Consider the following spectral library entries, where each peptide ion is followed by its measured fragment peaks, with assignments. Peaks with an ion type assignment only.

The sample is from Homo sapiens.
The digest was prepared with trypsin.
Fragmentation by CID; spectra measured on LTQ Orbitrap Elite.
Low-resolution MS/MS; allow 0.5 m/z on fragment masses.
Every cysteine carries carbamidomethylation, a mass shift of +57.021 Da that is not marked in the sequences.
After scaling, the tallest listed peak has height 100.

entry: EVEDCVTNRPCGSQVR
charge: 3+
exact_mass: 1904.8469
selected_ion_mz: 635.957
mz: [211.1, 245.1, 340.2, 455.3, 480.4, 537.3, 546.3, 587.9, 709.5, 717.5, 775.1, 803.4, 804.4, 815.4, 816.5, 839.6]
height: [4, 2, 4, 9, 18, 21, 3, 100, 3, 17, 39, 19, 7, 4, 2, 39]
label: ["b2-H2O", "y4 2+", "b3-H2O", "b4-H2O", "y8 2+", "y9 2+", "y5", "y10 2+", "b12 2+", "y12 2+", "y13 2+", "y7", "y7 isotope", "b7-H2O", "b7-H2O isotope", "y14 2+"]
P(correct): 99%